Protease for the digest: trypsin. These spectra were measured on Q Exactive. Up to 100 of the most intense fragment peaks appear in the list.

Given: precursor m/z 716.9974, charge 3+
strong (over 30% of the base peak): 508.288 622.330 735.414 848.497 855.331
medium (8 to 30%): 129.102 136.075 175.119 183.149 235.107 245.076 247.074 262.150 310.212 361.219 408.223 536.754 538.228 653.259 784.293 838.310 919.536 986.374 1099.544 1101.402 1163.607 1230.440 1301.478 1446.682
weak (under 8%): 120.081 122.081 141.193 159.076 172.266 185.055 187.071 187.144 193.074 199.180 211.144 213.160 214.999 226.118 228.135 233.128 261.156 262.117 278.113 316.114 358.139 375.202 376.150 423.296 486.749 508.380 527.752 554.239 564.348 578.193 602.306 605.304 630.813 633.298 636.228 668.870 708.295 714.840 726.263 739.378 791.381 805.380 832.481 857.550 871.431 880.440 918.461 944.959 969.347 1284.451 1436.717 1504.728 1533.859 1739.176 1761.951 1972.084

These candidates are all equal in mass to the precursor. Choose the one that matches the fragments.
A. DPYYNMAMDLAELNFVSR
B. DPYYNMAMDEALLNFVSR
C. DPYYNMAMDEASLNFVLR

DPYYNMAMDEALLNFVSR, choice B.

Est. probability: 99%
Annotated peaks:
622.330 → y5
735.414 → y6
855.331 → b7
848.497 → y7
508.288 → y4
136.075 → Imm-Y
1101.402 → b9
784.293 → b6
245.076 → internal-DE
361.219 → y3
986.374 → b8
919.536 → y8
262.150 → y2
653.259 → b5
1230.440 → b10
838.310 → b7-17
1301.478 → b11
1163.607 → y10
175.119 → y1
247.074 → internal-MD
538.228 → internal-PYYN
376.150 → b3
969.347 → b8-17
120.081 → Imm-F
1284.451 → b11-17
605.304 → y5-17
375.202 → internal-LNF
636.228 → b5-17
358.139 → b3-18
278.113 → internal-YN
228.135 → internal-LN
316.114 → internal-DEA
262.117 → internal-NF